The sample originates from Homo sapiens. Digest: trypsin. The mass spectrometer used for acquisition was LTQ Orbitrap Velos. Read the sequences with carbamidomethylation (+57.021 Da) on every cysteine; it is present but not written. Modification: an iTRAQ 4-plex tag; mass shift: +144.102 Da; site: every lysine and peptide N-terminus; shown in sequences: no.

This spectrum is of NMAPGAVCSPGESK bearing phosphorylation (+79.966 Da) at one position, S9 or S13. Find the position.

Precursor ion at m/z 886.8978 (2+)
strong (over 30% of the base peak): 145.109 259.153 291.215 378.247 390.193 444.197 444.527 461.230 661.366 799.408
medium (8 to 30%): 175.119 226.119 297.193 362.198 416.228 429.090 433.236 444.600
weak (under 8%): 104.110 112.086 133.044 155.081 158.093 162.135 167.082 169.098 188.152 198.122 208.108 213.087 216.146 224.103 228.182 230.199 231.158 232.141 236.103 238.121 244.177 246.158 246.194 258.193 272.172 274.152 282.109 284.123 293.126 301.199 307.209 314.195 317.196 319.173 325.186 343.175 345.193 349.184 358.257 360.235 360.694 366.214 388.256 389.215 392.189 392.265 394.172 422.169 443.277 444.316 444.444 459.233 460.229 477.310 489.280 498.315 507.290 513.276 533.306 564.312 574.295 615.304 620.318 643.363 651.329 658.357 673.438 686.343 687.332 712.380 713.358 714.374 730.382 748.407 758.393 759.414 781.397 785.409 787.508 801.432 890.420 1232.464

When tested against y(2) at 378.247, y(4) at 564.312 and y(5) at 661.366, the placement at S9 holds and the placement at S13 does not. S9 is the modified position, so the peptide reads NMAPGAVCS(ph)PGESK.

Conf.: secure, 99%
Marked peaks: y(1) at 291.215; y(2) at 378.247; y(3) at 507.290; y(4) at 564.312; y(5) at 661.366; b(1) at 259.153; b(2) at 390.193; b(3) at 461.230; b(5) at 615.304; b(6) at 686.343; b(7) at 785.409; y(2)-H2O at 360.235; y(3)-H2O at 489.280; y(6)-H3PO4 at 730.382; y(7)-H3PO4 at 890.420; a(1) at 231.158; a(2) at 362.198; a(3) at 433.236; internal PG at 155.081; internal AP at 169.098; internal APG at 226.119; internal PGE at 284.123; internal PGAV at 325.186; Imm-C(cam) at 133.044; whole tag at 145.109